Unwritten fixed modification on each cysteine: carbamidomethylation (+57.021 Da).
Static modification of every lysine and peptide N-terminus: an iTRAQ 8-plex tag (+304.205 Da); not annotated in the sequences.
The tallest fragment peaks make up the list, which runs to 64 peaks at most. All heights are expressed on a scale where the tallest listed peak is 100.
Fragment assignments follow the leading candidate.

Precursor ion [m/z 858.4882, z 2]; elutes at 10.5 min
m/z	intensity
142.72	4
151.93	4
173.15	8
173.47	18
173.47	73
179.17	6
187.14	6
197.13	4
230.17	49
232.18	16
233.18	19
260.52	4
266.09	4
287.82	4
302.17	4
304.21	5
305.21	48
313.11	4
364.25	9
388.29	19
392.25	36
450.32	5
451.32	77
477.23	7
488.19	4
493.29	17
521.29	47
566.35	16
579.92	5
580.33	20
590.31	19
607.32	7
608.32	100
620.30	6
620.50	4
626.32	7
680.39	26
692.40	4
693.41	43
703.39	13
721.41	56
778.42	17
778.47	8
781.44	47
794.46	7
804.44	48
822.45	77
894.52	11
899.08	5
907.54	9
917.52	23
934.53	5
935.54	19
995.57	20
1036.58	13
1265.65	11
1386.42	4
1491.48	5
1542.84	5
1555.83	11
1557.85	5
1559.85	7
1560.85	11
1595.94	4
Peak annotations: 451.32: y1 | 566.35: y2 | 680.39: y3 | 781.44: y4 | 894.52: y5 | 995.57: y6 | 392.25: b1 | 521.29: b2 | 608.32: b3 | 721.41: b4 | 822.45: b5 | 935.54: b6 | 1036.58: b7 | 1265.65: b9 | 590.31: b3-H2O | 703.39: b4-H2O | 804.44: b5-H2O | 917.52: b6-H2O | 364.25: a1 | 493.29: a2 | 580.33: a3 | 693.41: a4 | 794.46: a5 | 907.54: a6 | 302.17: internal SIT | 305.21: tag ion
Match: SESITITNDK
Probability correct: 99%
Modified residues: only the fixed ones | Precursor error: +3.3 ppm | Matched intensity: 68% | Cleavages seen: 9 of 9 | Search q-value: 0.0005 | Order not shown by the fragments: none

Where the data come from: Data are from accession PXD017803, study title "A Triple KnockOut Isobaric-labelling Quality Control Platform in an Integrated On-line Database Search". Taxonomy: Saccharomyces cerevisiae. Digestion of the proteins employed trypsin. Precursors were fragmented using HCD.